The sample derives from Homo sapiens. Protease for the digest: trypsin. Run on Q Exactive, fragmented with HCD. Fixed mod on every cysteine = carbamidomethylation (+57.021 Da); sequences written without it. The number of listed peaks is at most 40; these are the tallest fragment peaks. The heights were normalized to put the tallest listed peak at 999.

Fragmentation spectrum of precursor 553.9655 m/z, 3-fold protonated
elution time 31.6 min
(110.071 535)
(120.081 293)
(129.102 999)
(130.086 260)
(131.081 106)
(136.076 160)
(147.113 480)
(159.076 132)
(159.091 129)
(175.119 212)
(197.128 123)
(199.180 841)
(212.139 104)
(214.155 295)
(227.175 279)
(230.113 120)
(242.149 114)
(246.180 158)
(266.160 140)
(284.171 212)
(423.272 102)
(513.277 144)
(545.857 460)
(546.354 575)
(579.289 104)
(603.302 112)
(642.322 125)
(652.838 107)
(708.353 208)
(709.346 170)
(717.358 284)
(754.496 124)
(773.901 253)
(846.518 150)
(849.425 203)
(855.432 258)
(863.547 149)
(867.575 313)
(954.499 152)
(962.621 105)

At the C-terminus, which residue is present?
That is lysine (K).

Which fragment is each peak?
147.113 is y1 +K | 284.171 is y2 +H | 513.277 is y5 +GAT | 642.322 is y6 +E | 855.432 is y8 +NV | 954.499 is y9 +V | 603.302 is y11^2 +NH | 652.838 is y12^2 +V | 717.358 is y13^2 +E | 773.901 is y14^2 +L | 227.175 is b2 +IL | 129.102 is y1-H2O | 130.086 is y1-NH3 | 266.160 is y2-H2O | 708.353 is y13-H2O^2 | 199.180 is a2 | 230.113 is internal GAT | 110.071 is imm(H)

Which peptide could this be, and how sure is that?
ILEVNHVNVEGATHK 99%

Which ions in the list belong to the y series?
y1, y2, y5, y6, y8, y9, y11, y12, y13 and y14.

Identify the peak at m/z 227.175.
m/z 227.175 is due to b2, that is, the first 2 residues (IL), charge 1+.

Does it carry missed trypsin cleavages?
No missed sites.